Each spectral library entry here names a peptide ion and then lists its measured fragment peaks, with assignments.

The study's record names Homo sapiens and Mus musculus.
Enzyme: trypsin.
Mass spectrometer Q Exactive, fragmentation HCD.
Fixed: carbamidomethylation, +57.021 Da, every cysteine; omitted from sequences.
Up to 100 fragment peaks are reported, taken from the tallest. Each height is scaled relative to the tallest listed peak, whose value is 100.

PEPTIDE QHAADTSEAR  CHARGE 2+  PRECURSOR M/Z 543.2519
820.38:100 = y8
249.10:85 = b2-NH3
340.16:79
534.25:66 = parent-H2O++
332.19:64
526.26:51
446.24:50
315.17:46
749.34:45 = y7
212.10:41
563.28:36 = y5
248.11:36 = b2-H2O
221.10:35
314.18:33
320.13:32 = b3-NH3
246.16:32 = y2
220.12:32
525.28:29
678.31:27 = y6
129.10:27
397.18:25
175.12:24 = y1
528.78:22
415.19:21
445.23:19
479.23:19 = y9++
147.11:19
525.73:18
266.12:15 = b2
328.13:15
429.21:14
204.13:13
457.20:13
229.13:13 = y2-NH3
493.27:11
391.17:11 = b4-NH3
312.17:11
110.07:10 = H immonium
508.25:10
412.19:10
243.11:9
411.20:9
506.20:9 = b5-NH3
621.82:8
470.22:8 = y9-H2O++
380.16:8
400.71:8
462.23:8 = y4
456.22:8
505.22:8 = b5-H2O
209.10:7
130.09:7
394.18:7
234.15:7
509.24:7
453.19:6
163.11:6
323.14:6
593.31:6
270.07:6
195.08:6
319.15:6 = b3-H2O
439.20:6
343.22:5
101.07:5 = a1
510.74:5
390.20:5
187.14:5
337.16:5 = b3
112.09:5 = R-NH3 immonium
217.17:4
186.12:4
135.83:4
317.19:4
292.14:4
198.09:4
375.20:4 = y3
341.22:4
135.82:4
820.55:4
182.05:4
291.16:4
111.04:4
244.17:4
158.09:4 = y1-NH3
160.10:4
305.18:4
446.30:4
353.22:4
235.11:4
373.21:4
414.88:4
803.36:4 = y8-NH3
507.28:3
120.08:3
517.23:3
216.14:3
359.16:3 = internal AADT
455.22:3
273.15:3
Match confidence: 99%